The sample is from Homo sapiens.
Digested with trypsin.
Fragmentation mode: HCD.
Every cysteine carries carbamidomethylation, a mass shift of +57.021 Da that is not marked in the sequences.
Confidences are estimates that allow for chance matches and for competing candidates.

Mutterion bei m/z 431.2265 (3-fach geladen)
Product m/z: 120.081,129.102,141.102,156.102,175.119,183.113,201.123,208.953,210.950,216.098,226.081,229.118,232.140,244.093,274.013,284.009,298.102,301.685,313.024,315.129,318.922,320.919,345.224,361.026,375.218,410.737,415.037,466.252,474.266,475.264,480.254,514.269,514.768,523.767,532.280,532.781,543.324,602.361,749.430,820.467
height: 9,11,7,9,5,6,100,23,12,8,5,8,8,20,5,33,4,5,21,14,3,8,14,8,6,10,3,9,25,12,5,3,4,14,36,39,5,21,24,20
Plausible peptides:
#1 DINEAFKELGR	almost certain
Mass error: +0.7 ppm
Share of listed intensity explained: 69%
Residues whose order the peaks leave open: D1-I2, N3-E4
Peak annotations: 175.119 (y1); 232.140 (y2); 345.224 (y3); 474.266 (y4); 602.361 (y5); 301.685 (y5 2+); 749.430 (y6); 375.218 (y6 2+); 820.467 (y7); 410.737 (y7 2+); 532.280 (y9 2+); 229.118 (b2); 466.252 (y8-H2O 2+); 523.767 (y9-NH3 2+); 201.123 (a2); 216.098 (NE-CO internal); 226.081 (NE-H2O internal); 244.093 (NE internal); 315.129 (NEA internal); 120.081 (Imm-F); 532.781 (y9 2+ M+1)